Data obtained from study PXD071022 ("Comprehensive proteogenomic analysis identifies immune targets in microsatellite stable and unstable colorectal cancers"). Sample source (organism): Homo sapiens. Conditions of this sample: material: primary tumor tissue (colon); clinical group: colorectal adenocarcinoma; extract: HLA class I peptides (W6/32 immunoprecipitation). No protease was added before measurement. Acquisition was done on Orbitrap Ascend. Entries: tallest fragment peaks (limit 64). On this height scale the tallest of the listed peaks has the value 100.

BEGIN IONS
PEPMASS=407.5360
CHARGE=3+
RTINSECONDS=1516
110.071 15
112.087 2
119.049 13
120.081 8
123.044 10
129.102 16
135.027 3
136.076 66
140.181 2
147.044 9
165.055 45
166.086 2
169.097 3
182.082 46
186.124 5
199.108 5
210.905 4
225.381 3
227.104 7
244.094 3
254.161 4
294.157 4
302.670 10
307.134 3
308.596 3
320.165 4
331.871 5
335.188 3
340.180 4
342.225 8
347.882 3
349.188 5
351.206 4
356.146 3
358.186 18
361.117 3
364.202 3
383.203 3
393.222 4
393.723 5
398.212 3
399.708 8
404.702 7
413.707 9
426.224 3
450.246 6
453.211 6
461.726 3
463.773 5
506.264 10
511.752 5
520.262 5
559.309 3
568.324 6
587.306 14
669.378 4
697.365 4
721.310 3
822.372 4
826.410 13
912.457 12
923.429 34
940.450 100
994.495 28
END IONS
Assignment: GKRPEEENVY (prob. 0.99)
Molecular formula: C52H81N15O19; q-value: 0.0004; Protein's organism: Homo sapiens; Residues whose order the peaks leave open: G1-K2, P4-E5
Marked peaks: 940.450 (b8); 136.076 (imm(Y)); 182.082 (y1); 923.429 (b8-NH3); 826.410 (b7); 912.457 (a8); 413.707 (b7 2+); 342.225 (b3); 227.104 (int(PE)); 404.702 (b7-H2O 2+); 568.324 (b5); 520.262 (b9 2+); 186.124 (b2); 349.188 (b6 2+); 511.752 (b9-NH3 2+); 199.108 (int(PE-CO)); 254.161 (int(RP)); 340.180 (b6-H2O 2+); 697.365 (b6); 356.146 (int(PEE)); 244.094 (int(EN)); 461.726 (b8-H2O 2+); 169.097 (b2-NH3); 383.203 (int(RPE)); 112.087 (imm(R-NH3))